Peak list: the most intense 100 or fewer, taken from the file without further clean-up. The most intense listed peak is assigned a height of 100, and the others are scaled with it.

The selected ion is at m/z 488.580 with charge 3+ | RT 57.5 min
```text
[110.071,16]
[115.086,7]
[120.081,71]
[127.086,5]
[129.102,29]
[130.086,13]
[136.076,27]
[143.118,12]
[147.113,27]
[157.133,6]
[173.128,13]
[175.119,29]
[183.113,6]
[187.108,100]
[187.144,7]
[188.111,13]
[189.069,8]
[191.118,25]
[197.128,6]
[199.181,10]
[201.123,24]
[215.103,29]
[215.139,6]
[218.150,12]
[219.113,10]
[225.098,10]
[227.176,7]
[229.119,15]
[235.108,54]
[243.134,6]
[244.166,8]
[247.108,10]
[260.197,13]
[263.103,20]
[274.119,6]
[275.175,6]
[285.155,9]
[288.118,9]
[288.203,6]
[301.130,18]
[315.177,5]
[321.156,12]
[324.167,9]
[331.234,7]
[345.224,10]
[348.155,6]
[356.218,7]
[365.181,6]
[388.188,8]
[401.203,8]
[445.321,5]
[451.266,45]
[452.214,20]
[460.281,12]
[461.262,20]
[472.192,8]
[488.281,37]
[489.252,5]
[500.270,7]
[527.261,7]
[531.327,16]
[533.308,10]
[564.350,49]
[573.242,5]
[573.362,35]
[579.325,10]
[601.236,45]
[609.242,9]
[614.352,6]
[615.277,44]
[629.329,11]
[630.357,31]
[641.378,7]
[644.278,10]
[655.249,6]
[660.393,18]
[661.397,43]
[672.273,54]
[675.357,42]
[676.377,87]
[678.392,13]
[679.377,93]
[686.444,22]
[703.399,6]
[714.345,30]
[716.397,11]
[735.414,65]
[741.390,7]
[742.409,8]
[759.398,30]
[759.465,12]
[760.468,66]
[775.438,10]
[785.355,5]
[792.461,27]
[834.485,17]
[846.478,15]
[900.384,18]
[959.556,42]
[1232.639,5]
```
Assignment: YHGNEALDLIYR [almost certain, 99%]
Molecular formula: C66H98N18O20; Calculated monoisotopic mass: 1462.7205 Da; Explained intensity: 25%; Cleavages seen: 8 of 11; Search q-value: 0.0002; Observed mass: 1462.718 Da; Specificity: one end was not made by the enzyme; Order not fixed by the main ion series: Y1-H2, G3-N4, I10-Y11
Peak identities:
imm H: 110.071
imm Y: 136.076
y1: 175.119
b2: 301.130
y2-17: 321.156
y3: 451.266
b4: 472.192
y4: 564.350
a5: 573.242
b5: 601.236
a6: 644.278
b6-17: 655.249
b6: 672.273
y5: 679.377
y6-17: 775.438
b7: 785.355
y6: 792.461
y7-17: 846.478
b8: 900.384

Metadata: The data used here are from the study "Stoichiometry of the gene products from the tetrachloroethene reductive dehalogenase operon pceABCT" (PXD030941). Peptides were generated by digestion with trypsin. Spectra from Orbitrap Exploris 480.